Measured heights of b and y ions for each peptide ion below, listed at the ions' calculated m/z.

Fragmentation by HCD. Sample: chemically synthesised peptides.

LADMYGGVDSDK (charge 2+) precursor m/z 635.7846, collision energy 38
147.113 19 y1+
185.128 40 b2+
262.140 22 y2+
300.155 100 b3+
349.172 50 y3+
431.196 1 b4+
464.199 50 y4+
563.267 11 y5+
620.289 21 y6+
677.310 72 y7+
840.373 39 y8+
971.414 11 y9+
1086.441 14 y10+
1157.478 6 y11+

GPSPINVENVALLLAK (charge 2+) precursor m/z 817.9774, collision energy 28
147.113 9 y1+
155.081 12 b2+
218.150 18 y2+
242.114 16 b3+
331.234 20 y3+
339.166 6 b4+
444.318 15 y4+
452.250 13 b5+
557.402 6 y5+
566.293 4 b6+
628.439 12 y6+
665.362 9 b7+
697.424 100 y13++
727.508 3 y7+
740.940 13 y14++
789.467 3 y15++
794.404 2 b8+
841.551 12 y8+
908.447 3 b9+
970.593 45 y9+
1007.516 3 b10+
1069.662 19 y10+
1078.553 4 b11+
1183.704 32 y11+
1191.637 5 b12+
1296.789 6 y12+
1304.721 4 b13+
1393.841 13 y13+
1480.873 8 y14+

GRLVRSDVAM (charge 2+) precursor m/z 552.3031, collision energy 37
150.058 27 y1+
214.130 5 b2+
221.095 16 y2+
291.695 6 b5++
392.725 100 b7++
426.282 7 b4+
442.259 9 b8++
477.778 6 b9++
678.324 4 y6+
777.392 7 y7+
890.476 14 y8+

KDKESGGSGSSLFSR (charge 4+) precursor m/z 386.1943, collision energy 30
175.119 35 y1+
205.113 6 y3++
244.129 2 b2+
261.655 2 y4++
262.151 32 y2+
395.190 3 b8++
409.219 100 y3+
423.701 4 b9++
467.217 4 b10++
501.267 2 b4+
510.733 5 b11++
522.303 15 y4+
588.299 2 b5+
609.336 3 y5+
702.342 2 b7+
789.374 3 b8+
846.395 3 b9+

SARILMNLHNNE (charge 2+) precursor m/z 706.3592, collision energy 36
148.060 10 y1+
159.076 8 b2+
262.103 5 y2+
315.178 17 b3+
393.718 5 b7++
513.205 18 y4+
518.790 20 b9++
541.346 15 b5+
575.811 23 b10++
632.833 10 b11++
672.386 22 b6+
786.429 92 b7+
899.513 100 b8+
1036.572 14 b9+

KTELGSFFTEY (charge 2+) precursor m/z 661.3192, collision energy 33
182.081 100 y1+
230.150 5 b2+
311.124 9 y2+
359.193 8 b3+
412.171 8 y3+
472.277 13 b4+
506.261 11 b9++
529.298 6 b5+
559.240 2 y4+
570.782 2 b10++
616.330 20 b6+
763.398 56 b7+
910.467 37 b8+
1011.515 25 b9+
1140.557 17 b10+

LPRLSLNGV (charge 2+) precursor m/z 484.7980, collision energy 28
118.086 25 y1+
175.108 69 y2+
211.144 5 b2+
284.184 4 b5++
289.151 14 y3+
340.726 3 b6++
367.245 12 b3+
397.748 16 b7++
426.259 13 b8++
428.256 7 y8++
480.329 8 b4+
567.361 43 b5+
602.351 1 y6+
680.445 71 b6+
758.452 8 y7+
794.488 100 b7+
851.510 60 b8+
855.505 38 y8+